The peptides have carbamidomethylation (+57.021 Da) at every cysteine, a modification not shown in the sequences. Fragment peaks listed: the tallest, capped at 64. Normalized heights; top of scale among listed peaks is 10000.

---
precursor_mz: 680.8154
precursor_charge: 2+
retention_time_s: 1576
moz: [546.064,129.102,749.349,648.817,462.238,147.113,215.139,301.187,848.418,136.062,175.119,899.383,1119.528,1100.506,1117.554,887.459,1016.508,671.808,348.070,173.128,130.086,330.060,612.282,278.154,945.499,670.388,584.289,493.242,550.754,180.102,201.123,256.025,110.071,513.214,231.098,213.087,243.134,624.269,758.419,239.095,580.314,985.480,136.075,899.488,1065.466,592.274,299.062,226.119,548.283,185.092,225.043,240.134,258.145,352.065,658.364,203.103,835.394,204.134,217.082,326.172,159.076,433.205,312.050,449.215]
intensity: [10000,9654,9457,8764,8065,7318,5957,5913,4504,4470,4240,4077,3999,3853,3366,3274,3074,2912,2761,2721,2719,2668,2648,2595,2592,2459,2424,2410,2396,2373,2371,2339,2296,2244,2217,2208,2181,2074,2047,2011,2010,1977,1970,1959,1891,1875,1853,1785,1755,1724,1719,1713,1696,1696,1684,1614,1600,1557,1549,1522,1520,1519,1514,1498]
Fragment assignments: 110.071: Imm-H, 129.102: y(1)-H2O, 130.086: y(1)-NH3, 147.113: y(1), 240.134: int(VGT-H2O), 258.145: int(VGT), 278.154: y(2), 449.215: b(4)-CH4SO, 462.238: y(4), 493.242: y(9)++, 513.214: b(4), 548.283: b(5)-CH4SO, 550.754: y(10)++, 584.289: a(5), 592.274: y(11)-CH4SO++, 612.282: b(5), 624.269: y(11)++, 648.817: precursor-CH4SO++, 671.808: precursor-H2O++, 749.349: y(7), 835.394: b(8)-CH4SO, 848.418: y(8), 985.480: y(9), 1065.466: b(10)-H2O, 1100.506: y(10)
What it could be:
1) LM[Oxidation]DHVGTEPSMK, 0.99
Bond coverage: 8 of 11; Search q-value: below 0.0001

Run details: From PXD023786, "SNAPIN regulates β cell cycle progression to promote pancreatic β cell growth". Sampled organism(s): Mus musculus. The study asks how SNAPIN promotes pancreatic beta cell growth. Flag-tagged SNAPIN or an empty vector was expressed in mouse Min6 beta cells and immunoprecipitated with Flag beads in triplicate, and the bound proteins were identified by LC-MS/MS to find SNAPIN-interacting proteins. The sample: strain: Min6; material: pancreatic beta cell line cells; treatment: anti-Flag pull-down; extract: Flag immunoprecipitation eluate. Protease for the digest: trypsin. Fragmentation was carried out by HCD, with Orbitrap Fusion Lumos as the instrument.